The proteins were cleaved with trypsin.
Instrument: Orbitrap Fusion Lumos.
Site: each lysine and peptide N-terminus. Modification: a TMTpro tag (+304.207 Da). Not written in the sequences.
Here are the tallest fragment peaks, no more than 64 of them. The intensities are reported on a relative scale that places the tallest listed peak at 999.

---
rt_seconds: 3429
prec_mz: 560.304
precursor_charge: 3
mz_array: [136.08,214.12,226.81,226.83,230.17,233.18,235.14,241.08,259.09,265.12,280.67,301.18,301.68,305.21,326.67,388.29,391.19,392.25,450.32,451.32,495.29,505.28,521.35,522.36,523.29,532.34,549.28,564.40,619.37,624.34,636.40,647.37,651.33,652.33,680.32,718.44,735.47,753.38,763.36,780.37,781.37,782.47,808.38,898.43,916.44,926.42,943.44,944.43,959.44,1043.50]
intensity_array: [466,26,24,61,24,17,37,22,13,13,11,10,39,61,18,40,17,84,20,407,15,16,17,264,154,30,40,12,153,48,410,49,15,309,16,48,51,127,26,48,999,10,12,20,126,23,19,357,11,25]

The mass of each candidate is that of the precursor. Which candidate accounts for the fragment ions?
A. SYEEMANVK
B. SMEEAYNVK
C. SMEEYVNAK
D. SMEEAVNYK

Select C (SMEEYVNAK).

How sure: 99%
Peaks accounted for: y1+ (451.32) | y2+ (522.36) | y3+ (636.40) | y4+ (735.47) | b1+ (392.25) | b2+ (523.29) | b3+ (652.33) | b4+ (781.37) | b5+ (944.43) | b6+ (1043.50) | y3-NH3+ (619.37) | y4-NH3+ (718.44) | b2-H2O+ (505.28) | b4-H2O+ (763.36) | b5-H2O+ (926.42) | a2+ (495.29) | a3+ (624.34) | a4+ (753.38) | a5+ (916.44) | int. VN (214.12) | int. EE-H2O (241.08) | int. EE (259.09) | imm. Y (136.08) | cleaved tag (305.21)